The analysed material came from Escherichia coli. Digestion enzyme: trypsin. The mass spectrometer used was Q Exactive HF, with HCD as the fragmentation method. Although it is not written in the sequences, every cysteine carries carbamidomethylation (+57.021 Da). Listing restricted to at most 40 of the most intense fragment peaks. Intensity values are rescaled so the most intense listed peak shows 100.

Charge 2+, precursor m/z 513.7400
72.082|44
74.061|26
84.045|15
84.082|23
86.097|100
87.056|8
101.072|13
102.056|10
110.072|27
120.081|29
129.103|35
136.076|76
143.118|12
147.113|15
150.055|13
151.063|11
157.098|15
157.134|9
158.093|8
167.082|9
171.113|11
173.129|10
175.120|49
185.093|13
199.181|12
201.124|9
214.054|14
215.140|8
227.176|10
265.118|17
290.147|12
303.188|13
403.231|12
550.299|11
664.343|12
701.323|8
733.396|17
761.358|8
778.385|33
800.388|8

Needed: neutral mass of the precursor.
In daltons, 1025.465, from (m/z − 1.00728) × 2.

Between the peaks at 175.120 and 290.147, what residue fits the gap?
The gap amounts to 115.027; the matching residue is aspartate (D) at residue mass 115.027.

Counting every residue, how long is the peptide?
Number of residues: 8.

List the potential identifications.
TM[Oxidation]NNFLDR 99%

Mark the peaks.
74.061: a1; 86.097: imm L/I; 87.056: imm N; 120.081: imm F; 158.093: y1-NH3; 175.120: y1; 185.093: b2-CH4SO; 290.147: y2; 403.231: y3; 550.299: y4; 664.343: y5; 761.358: y6-NH3; 778.385: y6

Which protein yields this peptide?
Desmoglein-1 (DSG1, Q02413, Homo sapiens), residues 220 to 227.